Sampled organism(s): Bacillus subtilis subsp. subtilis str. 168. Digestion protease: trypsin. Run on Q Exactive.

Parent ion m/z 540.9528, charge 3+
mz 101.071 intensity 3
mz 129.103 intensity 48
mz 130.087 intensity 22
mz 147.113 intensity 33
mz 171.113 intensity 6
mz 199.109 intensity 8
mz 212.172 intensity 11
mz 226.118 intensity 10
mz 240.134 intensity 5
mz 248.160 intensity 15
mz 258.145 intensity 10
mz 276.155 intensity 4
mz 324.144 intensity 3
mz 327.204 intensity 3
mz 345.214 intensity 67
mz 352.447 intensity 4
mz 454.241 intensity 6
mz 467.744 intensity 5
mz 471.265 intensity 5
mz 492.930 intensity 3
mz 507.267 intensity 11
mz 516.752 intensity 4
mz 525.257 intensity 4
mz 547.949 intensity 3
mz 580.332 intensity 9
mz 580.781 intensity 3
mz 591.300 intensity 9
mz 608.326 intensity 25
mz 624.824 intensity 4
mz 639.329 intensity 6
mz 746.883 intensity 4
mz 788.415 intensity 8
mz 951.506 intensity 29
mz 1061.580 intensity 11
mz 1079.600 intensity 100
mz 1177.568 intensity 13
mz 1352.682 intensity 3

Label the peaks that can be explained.
147.113 y1 +K, 248.160 y2 +T, 345.214 y3 +P, 788.415 y7, 507.267 y9²⁺ +PQ, 746.883 y13²⁺, 471.265 b4, 608.326 b5 +H, 525.257 b9²⁺, 1177.568 b10 +Q, 129.103 y1-H2O, 130.087 y1-NH3, 327.204 y3-H2O, 454.241 b4-NH3, 591.300 b5-NH3, 516.752 b9-NH3²⁺, 580.781 b10-NH3²⁺, 580.332 a5, 171.113 internal PT-CO, 199.109 internal PT, 226.118 internal PQ, 101.071 immonium Q

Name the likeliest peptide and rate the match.
  KADRHPQSEQVPTK, almost certain, 99%

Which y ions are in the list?
y1, y2, y3, y7, y9 and y13.